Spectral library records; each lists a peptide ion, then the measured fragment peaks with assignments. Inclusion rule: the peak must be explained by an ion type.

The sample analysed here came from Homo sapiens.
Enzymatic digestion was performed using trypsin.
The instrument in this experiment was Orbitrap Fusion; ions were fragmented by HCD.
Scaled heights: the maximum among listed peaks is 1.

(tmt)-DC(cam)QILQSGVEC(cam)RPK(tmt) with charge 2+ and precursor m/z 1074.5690
• 1803.9410 — 0.13 y13
• 1675.8168 — 0.06 b12
• 1643.9139 — 0.06 y12
• 1515.8525 — 0.18 y11
• 1402.7673 — 0.44 y10
• 1385.7401 — 0.05 y10-NH3
• 1359.6785 — 0.13 b10
• 1289.6835 — 0.30 y9
• 1272.6595 — 0.10 y9-NH3
• 1230.6383 — 0.09 b9
• 1161.6256 — 0.35 y8
• 1131.5646 — 0.05 b8
• 1066.0586 — 1.00 prec-NH3²⁺
• 1065.5648 — 0.17 prec-H2O²⁺
• 1017.5721 — 0.05 y6
• 987.5123 — 0.28 b6
• 959.5248 — 0.05 a6
• 918.5045 — 0.10 y5
• 902.4748 — 0.25 y13²⁺
• 859.4555 — 0.32 b5
• 838.4096 — 0.12 b12²⁺
• 789.4610 — 0.34 y4
• 746.3712 — 0.43 b4
• 718.3766 — 0.19 a4
• 633.2866 — 0.46 b3
• 629.4303 — 0.06 y3
• 605.2925 — 0.16 a3
• 505.2278 — 0.15 b2
• 477.2325 — 0.08 a2
• 473.3284 — 0.24 y2
• 345.1971 — 0.26 b1
• 230.1702 — 0.32 intact tag
Confidence in the match: secure

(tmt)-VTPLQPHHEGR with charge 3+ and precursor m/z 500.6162
• 1070.5455 — 0.04 y9
• 860.4144 — 0.06 y7
• 768.4825 — 0.44 b5
• 740.4882 — 0.13 a5
• 732.3541 — 1.00 y6
• 715.3265 — 0.05 y6-NH3
• 640.4238 — 0.62 b4
• 635.3012 — 0.26 y5
• 612.4277 — 0.17 a4
• 535.7780 — 0.05 y9²⁺
• 498.2424 — 0.53 y4
• 494.9392 — 0.14 prec-NH3³⁺
• 481.2157 — 0.05 y4-NH3
• 430.2861 — 0.63 b2
• 422.1976 — 0.07 y7-NH3²⁺
• 412.2765 — 0.07 b2-H2O
• 366.6800 — 0.25 y6²⁺
• 361.1831 — 0.11 y3
• 329.2386 — 0.09 b1
• 318.1539 — 0.18 y5²⁺
• 249.6244 — 0.07 y4²⁺
• 235.1189 — 0.12 internal-PH
• 232.1403 — 0.17 y2
• 230.1701 — 0.20 intact tag
• 207.1239 — 0.12 internal-PH-CO
• 175.1190 — 0.09 y1
• 110.0712 — 0.23 imm H
• 101.0710 — 0.18 imm Q
Confidence in the match: secure

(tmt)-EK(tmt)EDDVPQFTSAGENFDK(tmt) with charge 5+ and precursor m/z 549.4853
• 1174.6355 — 0.07 b6
• 1075.5693 — 0.05 b5
• 938.4780 — 0.05 y6
• 773.9123 — 0.09 b9²⁺
• 752.4150 — 0.06 y4
• 735.3878 — 0.03 y4-NH3
• 700.3769 — 0.44 b8²⁺
• 638.3709 — 0.17 y3
• 636.3525 — 0.08 b7²⁺
• 587.8213 — 0.70 b6²⁺
• 538.2870 — 1.00 b5²⁺
• 491.3024 — 0.50 y2
• 480.7740 — 0.07 b4²⁺
• 376.2753 — 0.65 y1
• 230.1700 — 0.15 intact tag
• 226.1186 — 0.12 internal-PQ
• 187.0713 — 0.06 internal-GE
• 159.0762 — 0.03 internal-SA
• 120.0807 — 0.54 imm F
• 102.0550 — 0.07 imm E
Confidence in the match: secure

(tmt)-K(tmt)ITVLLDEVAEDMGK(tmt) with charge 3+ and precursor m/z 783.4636
• 1469.9390 — 0.03 b9
• 1448.7393 — 0.03 y11
• 1370.8667 — 0.09 b8
• 1335.6670 — 0.06 y10
• 1241.8199 — 0.07 b7
• 1222.5815 — 0.14 y9
• 1126.7957 — 0.03 b6
• 1107.5554 — 0.09 y8
• 1089.5492 — 0.03 y8-H2O
• 1013.7109 — 0.08 b5
• 978.5118 — 0.14 y7
• 900.6281 — 0.07 b4
• 893.0247 — 0.14 b12²⁺
• 879.4445 — 0.56 y6
• 861.4359 — 0.03 y6-H2O
• 835.5117 — 0.07 b11²⁺
• 808.4077 — 0.33 y5
• 801.5616 — 0.03 b3
• 790.3966 — 0.04 y5-H2O
• 777.4572 — 0.05 prec-H2O³⁺
• 770.9904 — 0.18 b10²⁺
• 735.4713 — 0.36 b9²⁺
• 700.5101 — 0.02 b2
• 685.9366 — 1.00 b8²⁺
• 679.3645 — 0.33 y4
• 621.4153 — 0.71 b7²⁺
• 587.4286 — 0.03 b1
• 564.3372 — 0.26 y3
• 563.9017 — 0.19 b6²⁺
• 507.3596 — 0.40 b5²⁺
• 450.8176 — 0.24 b4²⁺
• 433.2967 — 0.27 y2
• 401.2830 — 0.08 b3²⁺
• 376.2753 — 0.12 y1
• 350.7590 — 0.02 b2²⁺
• 245.0765 — 0.03 internal-DE
• 230.1702 — 0.08 intact tag
• 229.1174 — 0.02 internal-LD
Confidence in the match: secure

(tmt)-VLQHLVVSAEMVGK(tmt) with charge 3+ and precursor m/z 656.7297
• 1148.6571 — 0.11 y9
• 1049.5872 — 0.28 y8
• 1018.6578 — 0.03 b7
• 950.5186 — 0.41 y7
• 932.5112 — 0.03 y7-H2O
• 919.5919 — 0.07 b6
• 863.4861 — 0.18 y6
• 820.5252 — 0.10 b5
• 792.4504 — 0.26 y5
• 774.4410 — 0.03 y5-H2O
• 718.9113 — 0.02 b11²⁺
• 707.4411 — 0.35 b4
• 679.4459 — 0.03 a4
• 663.4064 — 0.32 y4
• 653.3917 — 0.19 b10²⁺
• 588.8682 — 0.04 b9²⁺
• 579.8630 — 0.12 b9-H2O²⁺
• 570.3816 — 0.55 b3
• 553.3508 — 0.08 b8²⁺
• 544.3448 — 0.17 b8-H2O²⁺
• 532.3660 — 0.38 y3
• 509.8344 — 0.20 b7²⁺
• 460.3000 — 0.53 b6²⁺
• 442.3227 — 0.06 b2
• 433.2971 — 0.58 y2
• 410.7656 — 0.77 b5²⁺
• 376.2757 — 0.15 y1
• 354.2235 — 1.00 b4²⁺
• 329.2385 — 0.02 b1
• 288.1187 — 0.03 internal-SAE
• 230.1701 — 0.12 intact tag
• 110.0713 — 0.30 imm H
Confidence in the match: secure